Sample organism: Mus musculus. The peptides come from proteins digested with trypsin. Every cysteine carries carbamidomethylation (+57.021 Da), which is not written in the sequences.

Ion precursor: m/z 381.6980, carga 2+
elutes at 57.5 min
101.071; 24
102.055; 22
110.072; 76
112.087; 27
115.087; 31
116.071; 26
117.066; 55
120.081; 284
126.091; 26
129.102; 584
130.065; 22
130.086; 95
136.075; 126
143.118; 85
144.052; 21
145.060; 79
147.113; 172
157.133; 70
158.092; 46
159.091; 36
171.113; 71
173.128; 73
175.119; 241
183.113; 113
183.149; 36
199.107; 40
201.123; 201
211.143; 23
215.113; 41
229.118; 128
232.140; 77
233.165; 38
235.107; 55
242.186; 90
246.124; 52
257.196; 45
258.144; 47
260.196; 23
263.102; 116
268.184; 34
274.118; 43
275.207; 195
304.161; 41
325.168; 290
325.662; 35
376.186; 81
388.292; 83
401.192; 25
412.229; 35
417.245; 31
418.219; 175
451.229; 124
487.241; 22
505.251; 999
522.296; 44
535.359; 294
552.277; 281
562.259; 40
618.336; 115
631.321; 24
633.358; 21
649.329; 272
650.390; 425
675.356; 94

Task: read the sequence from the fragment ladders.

The precursor, m/z 381.6980 with charge state 2+, has neutral mass 761.381 Da.

y ladder, starting at 19.018 for water plus a proton, read from the C-terminus:
y1 175.119: +156.101 = R
y2 232.140: +57.021 = G
y3 418.219: +186.079 = W
y4 505.251: +87.032 = S
y5 618.336: +113.085 = L/I
y6 675.356: +57.020 = G
What is left from the last y ion to MH+: 87.03 = S

b ions read from the N-terminal end; the starting point is a proton (1.007):
b2 145.060: +144.053 = maybe G + S; order not shown
b3 258.144: +113.084 = L/I

Peptide matched to the spectrum: SGISWGR, computed mass 761.382 Da. The steps do not tell L from I, so the letters chosen there are not shown by the ladders.

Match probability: 0.99
Fragment ions: 505.25 (y4); 175.12 (y1); 418.22 (y3); 618.34 (y5); 675.36 (y6); 145.06 (b2); 232.14 (y2); 117.07 (a2); 258.14 (b3); 158.09 (y1-17); 215.11 (y2-17); 159.09 (W immonium); 112.09 (R-17 immonium); 401.19 (y3-17); 487.24 (y4-18)